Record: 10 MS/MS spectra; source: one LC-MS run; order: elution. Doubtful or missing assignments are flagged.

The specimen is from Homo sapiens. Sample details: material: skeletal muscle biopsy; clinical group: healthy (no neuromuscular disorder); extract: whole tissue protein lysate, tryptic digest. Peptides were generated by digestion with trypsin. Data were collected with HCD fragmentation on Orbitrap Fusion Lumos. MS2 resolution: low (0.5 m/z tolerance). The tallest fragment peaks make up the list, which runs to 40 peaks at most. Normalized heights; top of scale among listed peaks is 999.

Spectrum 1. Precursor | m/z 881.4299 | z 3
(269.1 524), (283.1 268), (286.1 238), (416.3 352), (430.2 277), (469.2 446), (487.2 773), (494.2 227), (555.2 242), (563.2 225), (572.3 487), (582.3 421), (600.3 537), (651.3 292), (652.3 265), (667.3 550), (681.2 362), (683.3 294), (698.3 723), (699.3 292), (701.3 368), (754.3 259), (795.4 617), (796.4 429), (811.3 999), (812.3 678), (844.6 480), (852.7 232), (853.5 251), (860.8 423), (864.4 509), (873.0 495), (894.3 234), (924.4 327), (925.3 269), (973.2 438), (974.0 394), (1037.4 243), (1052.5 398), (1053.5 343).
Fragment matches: b13++ (555.2), y7+ (667.3), y15++ (683.3), b8+ (698.3), b8+ iso1 (699.3), y8+ (754.3), y9+ or b9+ (811.3), y19++ (844.6), y10+ (924.4), y22++ (973.2), y24++ (1037.4), y12+ (1052.5)
ID: GFPGNPGAP[Oxidation]GSPGPAGQQGAIGSP[Oxidation]GPAGPR [30%]
Measured neutral mass: 2641.268 Da

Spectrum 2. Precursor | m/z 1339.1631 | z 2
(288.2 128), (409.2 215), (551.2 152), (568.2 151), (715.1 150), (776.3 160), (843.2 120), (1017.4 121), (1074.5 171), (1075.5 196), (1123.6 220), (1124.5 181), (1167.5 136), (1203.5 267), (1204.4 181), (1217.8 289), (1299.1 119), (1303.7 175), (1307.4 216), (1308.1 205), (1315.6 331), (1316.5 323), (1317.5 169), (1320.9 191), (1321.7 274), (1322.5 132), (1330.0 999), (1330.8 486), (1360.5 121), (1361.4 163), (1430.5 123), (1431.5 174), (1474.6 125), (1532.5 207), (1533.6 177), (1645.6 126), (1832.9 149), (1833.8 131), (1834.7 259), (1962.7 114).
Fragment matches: b5-NH3+ (551.2), b5+ (568.2), b6+ (715.1), y6+ (776.3), b7+ (843.2), y8+ (1017.4), y9+ (1074.5), y19++ (1123.6), y20++ (1167.5), y10+ (1203.5), y10+ iso1 (1204.4), y21++ (1217.8), y11+ (1316.5), y11+ iso1 (1317.5), precursor-H2O++ (1330.0), b12+ (1360.5), y12+ (1431.5), y13+ (1532.5), y13+ iso1 (1533.6), y14+ (1645.6)
ID: EITSHFQSTLTDIQ[Deamidated]GQIEQQSER via the M+1 peak [40%]; EITSHFQSTLTDIQGQ[Deamidated]IEQQSER via the M+1 peak [20%]; EITSHFQSTLTDIQGQIEQQSER via the M+2 peak [20%]
Deamidation and a 13C precursor both add about 1 Da.
Measured neutral mass: 2676.312 Da (M+1 peak)

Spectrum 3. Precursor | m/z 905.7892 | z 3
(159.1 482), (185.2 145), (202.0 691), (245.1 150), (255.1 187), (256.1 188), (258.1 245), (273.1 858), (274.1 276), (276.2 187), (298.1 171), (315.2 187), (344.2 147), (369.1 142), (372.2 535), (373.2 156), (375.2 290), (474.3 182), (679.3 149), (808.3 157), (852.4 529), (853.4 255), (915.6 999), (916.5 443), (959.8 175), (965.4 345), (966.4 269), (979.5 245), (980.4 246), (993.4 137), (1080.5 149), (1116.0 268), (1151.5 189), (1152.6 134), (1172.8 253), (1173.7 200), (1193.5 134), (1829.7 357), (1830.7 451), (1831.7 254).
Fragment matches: Imm-W (159.1), b2+ (202.0), a3+ (245.1), b3-H2O+ (255.1), b3-NH3+ (256.1), y2-H2O+ (258.1), b3+ (273.1), y2+ (276.2), a4+ (344.2), b4+ (372.2), b4+ iso1 (373.2), y3+ (375.2), y4+ (474.3), y7+ (852.4), y7+ iso1 (853.4), y17++ (915.6), y8+ (965.4), y8+ iso1 (966.4), y18++ (979.5), b10+ (1080.5), y20++ (1116.0), y9+ (1151.5), y9+ iso1 (1152.6), y21++ (1172.8), y17+ (1829.7), y17+ iso1 (1830.7)
ID: NSAVISWKPPADD[Dehydrated]GGSWITNYVVEK [35%]; NSAVISWKPPAD[Dehydrated]DGGSWITNYVVEK [35%]; NSAVISWKPPADDGGS[Dehydrated]WITNYVVEK [10%]
Too few site-determining ions to place the modification firmly.
Protein match: Titin (TTN, Q8WZ42)
Protein's organism: Homo sapiens
Measured neutral mass: 2714.346 Da

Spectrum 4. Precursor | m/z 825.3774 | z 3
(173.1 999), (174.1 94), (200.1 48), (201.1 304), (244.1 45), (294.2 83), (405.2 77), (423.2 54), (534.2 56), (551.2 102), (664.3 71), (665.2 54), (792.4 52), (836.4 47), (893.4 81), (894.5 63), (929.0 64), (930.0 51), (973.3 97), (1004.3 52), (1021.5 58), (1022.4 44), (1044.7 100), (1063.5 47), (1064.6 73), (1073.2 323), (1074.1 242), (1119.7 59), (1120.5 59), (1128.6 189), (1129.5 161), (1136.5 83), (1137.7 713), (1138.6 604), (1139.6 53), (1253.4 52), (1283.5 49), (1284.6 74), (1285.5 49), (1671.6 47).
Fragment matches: none
ID: unidentified
Measured neutral mass: 2473.110 Da

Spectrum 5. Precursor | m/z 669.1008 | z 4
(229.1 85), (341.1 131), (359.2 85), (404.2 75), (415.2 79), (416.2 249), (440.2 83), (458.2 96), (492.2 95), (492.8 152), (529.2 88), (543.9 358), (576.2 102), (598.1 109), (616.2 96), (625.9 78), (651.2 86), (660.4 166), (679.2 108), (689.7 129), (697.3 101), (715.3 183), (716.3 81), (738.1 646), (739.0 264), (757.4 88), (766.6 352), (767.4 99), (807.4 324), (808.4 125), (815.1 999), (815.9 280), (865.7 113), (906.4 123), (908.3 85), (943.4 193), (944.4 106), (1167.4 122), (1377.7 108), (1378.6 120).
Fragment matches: y6++ (404.2), b8++ (415.2), y3+ (416.2), y12+++ (492.2), b5+ (529.2), y14+++ (543.9), b6-H2O+ (598.1), b6+ (616.2), y5+ (660.4), b7-H2O+ or b14++ (697.3), b7+ (715.3), b7+ iso1 (716.3), y12++ (738.1), y13-H2O++ (757.4), y13++ (766.6), y6+ (807.4), y6+ iso1 (808.4), y14++ (815.1), y15++ (865.7), y7+ (906.4), b9+ (943.4), b9+ iso1 (944.4), y9+ (1167.4), y11+ (1377.7)
ID: APC[Carbamidomethyl]TVSVLDTPGPPINFVFEDIRK via the M+1 peak [99%]
Elemental formula: C121H190N30O36S
Protein match: Titin (TTN, Q8WZ42)
Protein's organism: Homo sapiens
Measured neutral mass: 2672.374 Da (M+1 peak)

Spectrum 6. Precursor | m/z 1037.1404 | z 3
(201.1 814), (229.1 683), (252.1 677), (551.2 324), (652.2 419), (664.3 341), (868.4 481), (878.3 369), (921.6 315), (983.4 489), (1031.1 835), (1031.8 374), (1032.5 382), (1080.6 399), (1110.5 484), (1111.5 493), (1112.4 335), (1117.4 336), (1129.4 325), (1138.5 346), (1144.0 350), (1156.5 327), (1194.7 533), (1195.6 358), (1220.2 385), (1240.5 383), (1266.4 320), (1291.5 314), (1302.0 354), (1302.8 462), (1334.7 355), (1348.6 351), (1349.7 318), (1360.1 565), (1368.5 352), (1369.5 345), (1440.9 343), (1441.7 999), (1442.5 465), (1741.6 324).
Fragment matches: a2+ (201.1), b2+ (229.1), y4+ (652.2), y6+ (868.4), y7+ (983.4), y17++ (1080.6), y8+ (1111.5), y8+ iso1 (1112.4), y19++ (1194.7), y9+ (1240.5), y22++ (1302.0), y23++ (1360.1), y10+ or b13+ (1368.5), y24++ (1440.9)
ID: PMYDGGTDIVGYVLEMQEKDTDQWYR [98%]
Elemental formula: C137H201N33O46S2
Protein match: Titin (TTN, Q8WZ42)
Protein's organism: Homo sapiens
Measured neutral mass: 3108.399 Da

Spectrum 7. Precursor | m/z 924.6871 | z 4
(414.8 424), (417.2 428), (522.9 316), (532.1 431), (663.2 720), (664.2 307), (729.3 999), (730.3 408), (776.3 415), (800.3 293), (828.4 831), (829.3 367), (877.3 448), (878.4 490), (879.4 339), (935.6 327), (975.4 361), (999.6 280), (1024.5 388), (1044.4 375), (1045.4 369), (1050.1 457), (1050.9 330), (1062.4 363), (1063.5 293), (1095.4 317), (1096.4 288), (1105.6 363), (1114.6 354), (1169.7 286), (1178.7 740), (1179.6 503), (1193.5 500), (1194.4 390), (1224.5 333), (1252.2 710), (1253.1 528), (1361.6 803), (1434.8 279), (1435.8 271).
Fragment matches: b9++ (414.8), y3+ (417.2), y4+ (532.1), y5+ (663.2), y5+ iso1 (664.2), b8+ (729.3), b8+ iso1 (730.3), y6+ (776.3), a9+ (800.3), b9+ (828.4), b9+ iso1 (829.3), y7+ (877.3), y15++ (935.6), b10+ (975.4), y16++ (999.6), y8+ (1024.5), b11-H2O+ (1044.4), y17++ (1050.1), b11+ (1062.4), b11+ iso1 (1063.5), y9+ (1095.4), y19-H2O++ (1169.7), y19++ (1178.7), b12+ (1193.5), b12+ iso1 (1194.4), y10+ (1224.5), y20++ (1252.2), y22++ (1361.6), y23++ (1434.8)
ID: RAGGANSN[Deamidated]VFSMFEQTQIQEFKEAFTIMDQNR [50%]; RAGGAN[Deamidated]SNVFSMFEQTQIQEFKEAFTIMDQNR [40%]
Too few site-determining ions to place the modification firmly.
Protein match: Myosin regulatory light chain 2, ventricular/cardiac muscle isoform (MYL2, P10916)
Protein's organism: Homo sapiens
Measured neutral mass: 3694.719 Da

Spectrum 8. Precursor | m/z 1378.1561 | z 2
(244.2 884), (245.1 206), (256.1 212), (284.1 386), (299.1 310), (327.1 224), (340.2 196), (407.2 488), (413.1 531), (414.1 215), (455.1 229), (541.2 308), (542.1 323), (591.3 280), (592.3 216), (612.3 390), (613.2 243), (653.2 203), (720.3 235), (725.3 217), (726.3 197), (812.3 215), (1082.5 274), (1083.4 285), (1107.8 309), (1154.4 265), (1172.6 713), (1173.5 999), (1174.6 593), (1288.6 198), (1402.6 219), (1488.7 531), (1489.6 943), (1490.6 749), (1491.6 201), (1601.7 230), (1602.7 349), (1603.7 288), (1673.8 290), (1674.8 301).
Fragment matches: y2+ (244.2), a2+ (299.1), b2+ (327.1), y3+ (407.2), b3+ (455.1), b4+ (542.1), y5+ (591.3), y6+ (720.3), b8+ (1082.5), y19++ (1107.8), y10+ (1172.6), y12+ (1402.6), y13+ (1489.6), y13+ iso1 (1490.6), y14+ (1602.7), y14+ iso1 (1603.7), y15+ (1673.8), y15+ iso1 (1674.8)
ID: YYQSPWEQAISN[Deamidated]DPELLEALYPK [50%]; YYQSPWEQ[Deamidated]AISNDPELLEALYPK [20%]
Too few site-determining ions to place the modification firmly.
Measured neutral mass: 2754.298 Da

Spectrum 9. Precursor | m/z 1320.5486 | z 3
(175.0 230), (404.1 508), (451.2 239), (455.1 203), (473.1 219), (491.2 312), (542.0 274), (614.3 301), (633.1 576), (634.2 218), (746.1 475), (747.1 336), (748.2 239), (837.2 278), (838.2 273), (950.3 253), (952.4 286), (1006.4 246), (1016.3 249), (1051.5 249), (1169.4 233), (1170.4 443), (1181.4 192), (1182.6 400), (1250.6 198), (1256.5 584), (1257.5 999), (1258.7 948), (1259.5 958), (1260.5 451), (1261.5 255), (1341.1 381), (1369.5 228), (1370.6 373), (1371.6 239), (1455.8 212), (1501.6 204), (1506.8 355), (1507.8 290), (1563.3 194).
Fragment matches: y1+ (175.0), b3+ (404.1), y3+ (451.2), b4-H2O+ (473.1), b4+ (491.2), y4+ (614.3), b5-H2O+ (633.1), b5-H2O+ iso1 (634.2), b6+ (837.2), b7+ (950.3), y7+ (1006.4), b8+ (1051.5), y8+ (1169.4), y18++ (1181.4), y9+ (1256.5), y10+ (1369.5)
ID: C[Pyro-carbamidomethyl]PYSC[Carbamidomethyl]WLTTEYPGHYGEEMDMISYNYDYYIR [40%]
Measured neutral mass: 3958.624 Da

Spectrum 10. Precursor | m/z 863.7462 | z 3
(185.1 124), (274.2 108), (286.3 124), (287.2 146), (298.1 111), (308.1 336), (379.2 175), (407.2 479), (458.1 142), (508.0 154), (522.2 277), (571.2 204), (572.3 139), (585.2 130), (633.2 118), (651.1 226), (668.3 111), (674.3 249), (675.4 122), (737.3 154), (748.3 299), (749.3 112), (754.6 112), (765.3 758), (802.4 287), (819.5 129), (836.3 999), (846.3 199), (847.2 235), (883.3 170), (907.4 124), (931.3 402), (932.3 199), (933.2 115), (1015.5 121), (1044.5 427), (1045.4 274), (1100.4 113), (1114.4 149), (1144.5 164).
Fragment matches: y2+ (274.2), y5++ (286.3), y5+ (571.2), y6+ (674.3), y6+ iso1 (675.4), b7-NH3+ (737.3), y7+ (802.4), b8+ (883.3), y8+ (931.3), y8+ iso1 (932.3), y9+ (1044.5), y9+ iso1 (1045.4)
ID: QWPGDAVEMEMATVLEQCPSIVR [90%]
Elemental formula: C111H177N29O36S3
Protein match: Tropomodulin-4 (TMOD4, Q9NZQ9)
Protein's organism: Homo sapiens
Measured neutral mass: 2588.217 Da